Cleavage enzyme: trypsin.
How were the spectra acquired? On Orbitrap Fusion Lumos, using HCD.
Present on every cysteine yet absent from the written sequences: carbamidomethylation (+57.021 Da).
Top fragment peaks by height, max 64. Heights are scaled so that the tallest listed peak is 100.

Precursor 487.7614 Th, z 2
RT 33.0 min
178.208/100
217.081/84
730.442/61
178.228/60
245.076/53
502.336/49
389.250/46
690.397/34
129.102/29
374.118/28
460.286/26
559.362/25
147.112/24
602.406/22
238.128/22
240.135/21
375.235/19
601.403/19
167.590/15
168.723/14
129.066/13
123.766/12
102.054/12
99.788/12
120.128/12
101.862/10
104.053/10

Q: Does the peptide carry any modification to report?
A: Yes, it is modified: a diglycine remnant of ubiquitin on K6.

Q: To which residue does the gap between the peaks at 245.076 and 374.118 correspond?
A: A residue mass of 129.043, that of glutamate (E), matches the observed gap of 129.042.

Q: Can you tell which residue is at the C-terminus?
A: Lysine (K)

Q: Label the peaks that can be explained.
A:
| m/z | ion |
|---|---|
| 147.11 | y1 |
| 389.25 | y2 |
| 502.34 | y3 |
| 601.40 | y4 |
| 730.44 | y5 |
| 245.08 | b2 |
| 374.12 | b3 |
| 129.10 | y1-H2O |
| 217.08 | a2 |
| 102.05 | E immonium |

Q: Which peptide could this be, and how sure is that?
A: DEEVLK[GG]K
Confidence: 0.99
Could also be: -

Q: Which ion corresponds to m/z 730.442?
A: The ion observed at m/z 730.442 is y5. It represents the last 5 residues (EVLKK), charge 1+.

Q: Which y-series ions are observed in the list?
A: y1, y2, y3, y4 and y5.

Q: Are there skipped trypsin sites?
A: No missed cleavages.